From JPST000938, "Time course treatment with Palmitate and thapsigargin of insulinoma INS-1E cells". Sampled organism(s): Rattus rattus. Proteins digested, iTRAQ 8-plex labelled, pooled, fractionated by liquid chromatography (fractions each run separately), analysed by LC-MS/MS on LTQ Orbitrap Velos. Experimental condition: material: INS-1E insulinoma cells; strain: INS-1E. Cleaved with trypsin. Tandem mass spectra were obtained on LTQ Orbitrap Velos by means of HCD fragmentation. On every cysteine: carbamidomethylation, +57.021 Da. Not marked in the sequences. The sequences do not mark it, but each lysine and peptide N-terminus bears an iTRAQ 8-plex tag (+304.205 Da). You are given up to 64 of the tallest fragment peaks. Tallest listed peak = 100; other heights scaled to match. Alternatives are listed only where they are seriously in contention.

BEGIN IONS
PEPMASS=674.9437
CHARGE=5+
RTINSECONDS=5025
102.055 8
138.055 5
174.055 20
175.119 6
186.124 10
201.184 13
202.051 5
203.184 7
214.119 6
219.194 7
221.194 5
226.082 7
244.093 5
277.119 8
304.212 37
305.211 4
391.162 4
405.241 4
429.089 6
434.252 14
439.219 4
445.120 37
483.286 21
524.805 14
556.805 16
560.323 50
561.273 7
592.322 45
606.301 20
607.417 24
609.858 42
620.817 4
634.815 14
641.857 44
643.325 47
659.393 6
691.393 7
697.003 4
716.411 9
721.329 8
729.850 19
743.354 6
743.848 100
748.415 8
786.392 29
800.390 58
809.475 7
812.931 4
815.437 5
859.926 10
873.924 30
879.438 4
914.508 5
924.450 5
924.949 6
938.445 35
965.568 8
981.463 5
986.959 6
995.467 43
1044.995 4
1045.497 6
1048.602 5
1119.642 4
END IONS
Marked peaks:
175.119 y1
607.417 y2
304.212 y2++
809.475 y4
405.241 y4++
965.568 y6
483.286 y6++
556.805 y7++
592.322 y8++
641.857 y9++
691.393 y10++
748.415 y11++
812.931 y12++
434.252 b1
606.301 b3
721.329 b4
439.219 b5++
561.273 b7++
634.815 b8++
743.848 b9++
800.390 b10++
873.924 b11++
938.445 b12++
995.467 b13++
1044.995 b14++
1048.602 y7-CH4SO
524.805 y7-CH4SO++
1119.642 y8-CH4SO
560.323 y8-CH4SO++
609.858 y9-CH4SO++
659.393 y10-CH4SO++
716.411 y11-CH4SO++
986.959 b13-NH3++
186.124 int. NV-CO
214.119 int. NV
226.082 int. EN-H2O
244.093 int. EN
277.119 int. FE
391.162 int. FEN
102.055 E immonium
305.211 cleaved tag
1045.497 b14++ 13C
Plausible peptides:
1. EGDDRPFFW(diox)LFENVVAM(ox)GVSDKR	90%
Share of listed intensity explained: 75% | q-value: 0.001 | Measured neutral mass: 3369.682 Da | Order not shown by the fragments: G2-D3, P6-F7, G18-V19, S20-D21